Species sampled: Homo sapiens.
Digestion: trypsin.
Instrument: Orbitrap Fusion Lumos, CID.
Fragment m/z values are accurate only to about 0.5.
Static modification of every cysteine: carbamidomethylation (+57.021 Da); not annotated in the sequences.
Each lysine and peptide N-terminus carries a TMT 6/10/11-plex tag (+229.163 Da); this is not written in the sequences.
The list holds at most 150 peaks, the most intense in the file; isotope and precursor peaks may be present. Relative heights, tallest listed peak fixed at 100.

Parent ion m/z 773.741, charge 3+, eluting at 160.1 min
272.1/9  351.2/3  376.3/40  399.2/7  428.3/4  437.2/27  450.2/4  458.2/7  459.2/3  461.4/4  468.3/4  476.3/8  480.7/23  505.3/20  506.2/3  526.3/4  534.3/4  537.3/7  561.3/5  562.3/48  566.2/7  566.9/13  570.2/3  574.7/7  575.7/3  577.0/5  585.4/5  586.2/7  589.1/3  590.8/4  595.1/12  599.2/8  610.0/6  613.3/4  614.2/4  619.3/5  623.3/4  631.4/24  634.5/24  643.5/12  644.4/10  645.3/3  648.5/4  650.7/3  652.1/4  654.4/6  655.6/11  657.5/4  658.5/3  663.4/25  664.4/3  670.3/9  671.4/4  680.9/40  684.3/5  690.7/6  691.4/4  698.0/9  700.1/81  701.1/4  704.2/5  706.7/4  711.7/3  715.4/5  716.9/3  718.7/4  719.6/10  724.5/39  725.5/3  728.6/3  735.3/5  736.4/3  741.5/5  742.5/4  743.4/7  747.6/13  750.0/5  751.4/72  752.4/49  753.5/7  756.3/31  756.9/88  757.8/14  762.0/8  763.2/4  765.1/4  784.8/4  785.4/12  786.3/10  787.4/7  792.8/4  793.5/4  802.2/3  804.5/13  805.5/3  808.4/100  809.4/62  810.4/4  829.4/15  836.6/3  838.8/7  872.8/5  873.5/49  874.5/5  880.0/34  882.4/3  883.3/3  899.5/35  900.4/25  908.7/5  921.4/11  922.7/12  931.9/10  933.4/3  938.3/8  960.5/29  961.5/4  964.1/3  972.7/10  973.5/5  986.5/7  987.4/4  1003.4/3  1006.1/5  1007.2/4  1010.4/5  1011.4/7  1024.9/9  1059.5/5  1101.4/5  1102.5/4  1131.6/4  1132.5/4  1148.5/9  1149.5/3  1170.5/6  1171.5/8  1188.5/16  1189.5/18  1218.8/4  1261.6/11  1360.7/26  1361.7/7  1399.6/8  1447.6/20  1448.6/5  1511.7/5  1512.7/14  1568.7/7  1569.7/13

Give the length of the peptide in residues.
The peptide is 19 residues long.

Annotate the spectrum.
272.1: y2, 376.3: y7^2+, 458.2: y4, 623.3: b3, 634.5: b9-H2O^2+, 643.5: b9^2+, 654.4: y6, 700.1: b10^2+, 747.6: b11-H2O^2+, 751.4: y7, 756.9: b11^2+, 808.4: y8, 809.4: y8 isotope, 899.5: b5, 900.4: b5 isotope, 921.4: y9, 922.7: b15-H2O^2+, 931.9: b15^2+, 960.5: b16^2+, 986.5: b6, 987.4: b6 isotope, 1024.9: b17^2+, 1101.4: b7, 1102.5: b7 isotope, 1131.6: y11, 1188.5: b8, 1218.8: y12, 1511.7: b11, 1568.7: b12

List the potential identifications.
  ETYYLSDSPLLGPPVGEPR (0.99)

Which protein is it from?
G2 and S phase-expressed protein 1 (GTSE1, Q9NYZ3), residues 164 to 182.

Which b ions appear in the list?
b3, b5, b6, b7, b8, b9, b10, b11, b12, b15, b16 and b17.